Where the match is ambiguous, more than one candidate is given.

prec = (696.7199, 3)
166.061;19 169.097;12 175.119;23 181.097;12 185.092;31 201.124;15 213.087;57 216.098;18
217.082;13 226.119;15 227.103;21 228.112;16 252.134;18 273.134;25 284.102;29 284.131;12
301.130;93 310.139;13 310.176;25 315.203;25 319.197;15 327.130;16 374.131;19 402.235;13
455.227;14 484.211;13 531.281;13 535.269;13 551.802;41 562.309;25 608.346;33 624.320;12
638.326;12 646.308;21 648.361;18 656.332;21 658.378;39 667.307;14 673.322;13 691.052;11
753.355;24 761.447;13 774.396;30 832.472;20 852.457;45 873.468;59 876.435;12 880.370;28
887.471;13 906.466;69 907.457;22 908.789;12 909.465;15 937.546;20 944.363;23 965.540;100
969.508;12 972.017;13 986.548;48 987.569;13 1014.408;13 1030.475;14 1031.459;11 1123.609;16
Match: DSRPLSPVLHLVKDESPAK (confident, 99%)
Chemical formula: C92H154N26O29
Error: +0.2 ppm
Explained intensity: 39%
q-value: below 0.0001
Neutral mass: 2087.138 Da
Stretches of unproven order: S2-S6, P7-V8, P17-K19
Peak labels:
201.124  y2-NH3
315.203  y3
402.235  y4
531.281  y5
551.802  b10^2
562.309  y10^2
608.346  b11^2
638.326  b6-H2O
646.308  y6
656.332  b6
658.378  y18^3
774.396  y7
852.457  b8
873.468  y8
887.471  b16^2
937.546  a9
965.540  b9
986.548  y9
1123.609  y10

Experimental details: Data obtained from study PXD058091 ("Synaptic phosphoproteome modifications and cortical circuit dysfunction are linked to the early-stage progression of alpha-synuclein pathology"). The sample under study is from Mus musculus. The sample was digested using trypsin. Acquisition: HCD on Orbitrap Fusion Lumos.